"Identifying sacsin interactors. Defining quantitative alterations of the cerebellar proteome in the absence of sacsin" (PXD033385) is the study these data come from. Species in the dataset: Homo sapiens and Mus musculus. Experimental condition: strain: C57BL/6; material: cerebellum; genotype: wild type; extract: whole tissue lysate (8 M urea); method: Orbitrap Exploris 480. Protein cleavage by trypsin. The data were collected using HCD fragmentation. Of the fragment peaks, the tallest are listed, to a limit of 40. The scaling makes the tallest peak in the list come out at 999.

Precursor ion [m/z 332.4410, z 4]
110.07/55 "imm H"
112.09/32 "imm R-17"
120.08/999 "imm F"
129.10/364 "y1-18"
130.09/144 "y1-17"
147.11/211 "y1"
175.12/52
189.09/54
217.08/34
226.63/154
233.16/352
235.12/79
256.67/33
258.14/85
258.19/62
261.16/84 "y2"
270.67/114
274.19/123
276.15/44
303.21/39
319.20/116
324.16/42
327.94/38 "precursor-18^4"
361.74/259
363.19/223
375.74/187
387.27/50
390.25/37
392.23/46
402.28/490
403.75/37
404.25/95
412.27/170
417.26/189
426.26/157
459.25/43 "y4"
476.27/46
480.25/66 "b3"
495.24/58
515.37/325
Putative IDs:
1. RWHFIKPTNK, probability 90%
Modifications: none | Elemental formula: C63H95N19O13 | Bonds covered: 4 of 9 | Residues the ladder does not order: R1-H3, F4-K6, P7-T8